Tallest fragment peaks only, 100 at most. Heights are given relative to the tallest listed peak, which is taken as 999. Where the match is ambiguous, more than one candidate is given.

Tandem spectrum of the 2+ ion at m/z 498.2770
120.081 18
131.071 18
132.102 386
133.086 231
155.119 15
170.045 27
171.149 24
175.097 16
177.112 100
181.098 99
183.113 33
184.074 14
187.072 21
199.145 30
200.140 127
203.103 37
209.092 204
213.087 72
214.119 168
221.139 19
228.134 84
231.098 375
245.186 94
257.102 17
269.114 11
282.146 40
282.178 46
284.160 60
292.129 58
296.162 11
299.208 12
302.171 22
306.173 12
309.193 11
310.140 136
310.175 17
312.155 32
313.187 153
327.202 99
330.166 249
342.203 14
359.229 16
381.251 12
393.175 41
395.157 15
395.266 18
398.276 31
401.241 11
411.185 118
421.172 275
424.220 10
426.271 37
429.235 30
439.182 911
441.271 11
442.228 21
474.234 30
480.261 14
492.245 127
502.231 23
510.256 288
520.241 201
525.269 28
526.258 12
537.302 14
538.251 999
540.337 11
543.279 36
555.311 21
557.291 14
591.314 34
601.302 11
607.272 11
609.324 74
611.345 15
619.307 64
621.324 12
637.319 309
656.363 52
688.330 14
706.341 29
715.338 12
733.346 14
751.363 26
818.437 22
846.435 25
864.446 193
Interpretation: (-17.03)-QPTEVVNIL
Confidence in the match: 99%
Mods: cyclisation to pyroglutamate on the N-terminus; Molecular formula: C45H74N10O15; Monoisotopic mass: 994.5335 Da; Matched intensity: 81%; Source protein: Proline and serine-rich protein 1 (PROSER1, Q86XN7); Organism: Homo sapiens; Measured neutral mass: 994.539 Da; Residues whose order the peaks leave open: Q1-P2
Annotated peaks:
- y1, 132.102
- y2, 245.186
- y3, 359.229
- b2, 209.092
- b3, 310.140
- b4, 439.182
- b5, 538.251
- b6, 637.319
- b7, 751.363
- b8, 864.446
- y3-NH3, 342.203
- y4-NH3, 441.271
- y5-NH3, 540.337
- b3-H2O, 292.129
- b4-H2O, 421.172
- b5-H2O, 520.241
- b6-H2O, 619.307
- b7-H2O, 733.346
- b8-H2O, 846.435
- a2, 181.098
- a3, 282.146
- a4, 411.185
- a5, 510.256
- a6, 609.324
- internal-VV-CO, 171.149
- internal-VV, 199.145
- internal-NI-CO, 200.140
- internal-TE-CO, 203.103
- internal-TE-H2O, 213.087
- internal-VN, 214.119
- internal-NI, 228.134
- internal-TE, 231.098
- internal-TEV-H2O, 312.155
- internal-VVN, 313.187
- internal-VNI, 327.202
- internal-TEV, 330.166
- internal-VVNI, 426.271
- internal-TEVV, 429.235
- internal-EVVN, 442.228

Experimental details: Organism: Homo sapiens. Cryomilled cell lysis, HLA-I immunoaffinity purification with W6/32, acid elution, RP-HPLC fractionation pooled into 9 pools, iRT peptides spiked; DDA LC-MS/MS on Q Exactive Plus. Recorded for this sample: strain: C1R.B*35:01; material: B-lymphoblastoid cells; genotype: transfected with HLA-B*35:01; treatment: uninfected; extract: HLA class I peptides immunopurified with W6/32 antibody; fraction: pool 3. Which protease was used? None; the peptides were measured undigested.